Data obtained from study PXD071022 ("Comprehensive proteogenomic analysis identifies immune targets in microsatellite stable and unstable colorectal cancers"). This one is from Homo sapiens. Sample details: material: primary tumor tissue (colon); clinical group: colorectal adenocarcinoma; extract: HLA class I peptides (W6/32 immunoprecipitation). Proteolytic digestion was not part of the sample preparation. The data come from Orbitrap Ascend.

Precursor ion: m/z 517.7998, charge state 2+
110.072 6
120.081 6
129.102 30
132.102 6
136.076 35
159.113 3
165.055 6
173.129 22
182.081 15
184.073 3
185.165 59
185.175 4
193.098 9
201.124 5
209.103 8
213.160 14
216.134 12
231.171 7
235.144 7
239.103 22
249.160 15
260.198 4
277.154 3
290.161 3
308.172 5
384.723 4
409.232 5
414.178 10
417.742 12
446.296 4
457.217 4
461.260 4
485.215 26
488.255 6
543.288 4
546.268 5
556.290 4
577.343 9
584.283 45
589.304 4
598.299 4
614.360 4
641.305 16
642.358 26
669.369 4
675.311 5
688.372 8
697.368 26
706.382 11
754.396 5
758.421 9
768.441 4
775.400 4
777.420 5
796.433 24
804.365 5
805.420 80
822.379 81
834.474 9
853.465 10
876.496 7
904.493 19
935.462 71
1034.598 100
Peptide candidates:
1. SLKEMVSKL | probable
PTMs: none; Molecular formula: C45H83N11O14S; Matched intensity: 21%; Backbone bonds with an ion: 7 of 8
Interpreted peaks:
110.072 6 ?
120.081 6 ?
129.102 30 ?
132.102 6 y1
136.076 35 ?
159.113 3 ?
165.055 6 ?
173.129 22 a2
182.081 15 ?
184.073 3 ?
185.165 59 ?
185.175 4 ?
193.098 9 ?
201.124 5 b2
209.103 8 ?
213.160 14 ?
216.134 12 ?
231.171 7 ?
235.144 7 ?
239.103 22 ?
249.160 15 ?
260.198 4 y2
277.154 3 ?
290.161 3 ?
308.172 5 ?
384.723 4 ?
409.232 5 y7-NH3^2+
414.178 10 ?
417.742 12 y7^2+
446.296 4 y4
457.217 4 ?
461.260 4 ?
485.215 26 ?
488.255 6 ?
543.288 4 ?
546.268 5 ?
556.290 4 ?
577.343 9 y5
584.283 45 ?
589.304 4 b5
598.299 4 ?
614.360 4 ?
641.305 16 ?
642.358 26 ?
669.369 4 ?
675.311 5 ?
688.372 8 b6
697.368 26 ?
706.382 11 y6
754.396 5 ?
758.421 9 ?
768.441 4 ?
775.400 4 b7
777.420 5 ?
796.433 24 ?
804.365 5 ?
805.420 80 ?
822.379 81 ?
834.474 9 y7
853.465 10 ?
876.496 7 ?
904.493 19 ?
935.462 71 ?
1034.598 100 p
Probably mixed in: VLFEHAVGY, charge 2, m/z 517.77; its peaks: y1 182.081, b2 213.160, y2 239.103, y5 546.268, y6 675.311, b6 697.368, b7 796.433, y7 822.379, y8 935.462